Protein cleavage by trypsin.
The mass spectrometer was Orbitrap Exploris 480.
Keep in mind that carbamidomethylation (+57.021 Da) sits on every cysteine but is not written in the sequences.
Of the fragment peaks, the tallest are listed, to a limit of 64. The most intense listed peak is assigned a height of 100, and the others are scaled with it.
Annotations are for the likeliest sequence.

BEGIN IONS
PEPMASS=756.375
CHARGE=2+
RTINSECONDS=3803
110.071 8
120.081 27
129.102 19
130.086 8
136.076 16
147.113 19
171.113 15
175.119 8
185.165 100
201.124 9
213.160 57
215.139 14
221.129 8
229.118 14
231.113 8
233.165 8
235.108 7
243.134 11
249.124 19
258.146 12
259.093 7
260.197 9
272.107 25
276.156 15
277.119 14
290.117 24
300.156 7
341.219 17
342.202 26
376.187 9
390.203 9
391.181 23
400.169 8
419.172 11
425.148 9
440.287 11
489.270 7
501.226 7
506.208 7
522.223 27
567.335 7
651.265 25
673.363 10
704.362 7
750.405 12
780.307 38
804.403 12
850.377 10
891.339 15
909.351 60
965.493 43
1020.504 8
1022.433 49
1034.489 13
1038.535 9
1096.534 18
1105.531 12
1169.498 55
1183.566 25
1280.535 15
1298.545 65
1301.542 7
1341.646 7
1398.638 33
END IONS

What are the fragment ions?
147.113 y1 +K, 260.197 y2 +L, 750.405 y6, 965.493 y8 +SQ, 1096.534 y9 +M, 1183.566 y10 +S, 1341.646 y12 +GT, 171.113 b2 +IG, 129.102 y1-H2O, 130.086 y1-NH3, 120.081 imm. F

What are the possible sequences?
- IGGTSMSQFEDVLK (99%)

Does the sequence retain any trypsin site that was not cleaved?
No site was missed.

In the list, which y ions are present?
y1, y2, y6, y8, y9, y10 and y12.

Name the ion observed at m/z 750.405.
Peak m/z 750.405 -> y6: the last 6 residues (FEDVLK), charge 1+.